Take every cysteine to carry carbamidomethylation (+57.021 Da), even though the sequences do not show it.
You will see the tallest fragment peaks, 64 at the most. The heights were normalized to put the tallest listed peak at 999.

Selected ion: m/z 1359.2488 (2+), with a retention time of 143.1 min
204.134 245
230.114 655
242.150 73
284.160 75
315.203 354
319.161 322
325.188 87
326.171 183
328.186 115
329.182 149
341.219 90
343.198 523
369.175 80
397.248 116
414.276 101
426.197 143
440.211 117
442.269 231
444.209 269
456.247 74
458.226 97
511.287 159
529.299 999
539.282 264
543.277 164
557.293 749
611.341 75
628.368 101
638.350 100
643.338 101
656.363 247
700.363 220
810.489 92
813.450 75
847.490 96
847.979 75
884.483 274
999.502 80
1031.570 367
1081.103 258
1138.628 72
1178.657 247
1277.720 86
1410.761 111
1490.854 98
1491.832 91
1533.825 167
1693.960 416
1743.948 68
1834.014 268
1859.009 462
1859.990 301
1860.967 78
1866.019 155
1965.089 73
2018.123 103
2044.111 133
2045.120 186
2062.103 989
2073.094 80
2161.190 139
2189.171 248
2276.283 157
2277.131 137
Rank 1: TGAIVDVPVGDGLLGRVVDALGNPIDGK, confident
Modifications: none
Elemental formula: C119H201N33O39
Mass error: +2.6 ppm
Explained intensity: 76%
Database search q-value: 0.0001
Species: Caenorhabditis elegans
Neutral mass: 2716.483 Da
Explained peaks: 204.134: y2, 319.161: y3, 529.299: y5, 643.338: y6, 700.363: y7, 813.450: y8, 884.483: y9, 999.502: y10, 1410.761: y14, 1693.960: y17, 847.490: y17++, 1866.019: y19, 1965.089: y20, 2062.103: y21, 1031.570: y21++, 2161.190: y22, 1081.103: y22++, 1138.628: y23++, 230.114: b3, 343.198: b4, 442.269: b5, 557.293: b6, 656.363: b7, 1834.014: b19, 2018.123: b21, 2189.171: b23, 511.287: y5-H2O, 2044.111: y21-H2O, 2045.120: y21-NH3, 325.188: b4-H2O, 539.282: b6-H2O, 638.350: b7-H2O, 315.203: a4, 628.368: a7, 242.150: int. GAI, 326.171: int. PID, 328.186: int. IVD, 341.219: int. GAIV, 369.175: int. PVGD, 426.197: int. PVGDG, 440.211: int. NPID

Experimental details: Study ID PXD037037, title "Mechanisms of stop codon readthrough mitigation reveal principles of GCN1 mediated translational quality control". Species in the dataset: Caenorhabditis elegans and Homo sapiens. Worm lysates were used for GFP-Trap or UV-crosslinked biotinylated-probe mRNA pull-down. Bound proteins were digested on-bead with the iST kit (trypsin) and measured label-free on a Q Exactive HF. The protease used was trypsin. Acquired on Q Exactive HF with HCD.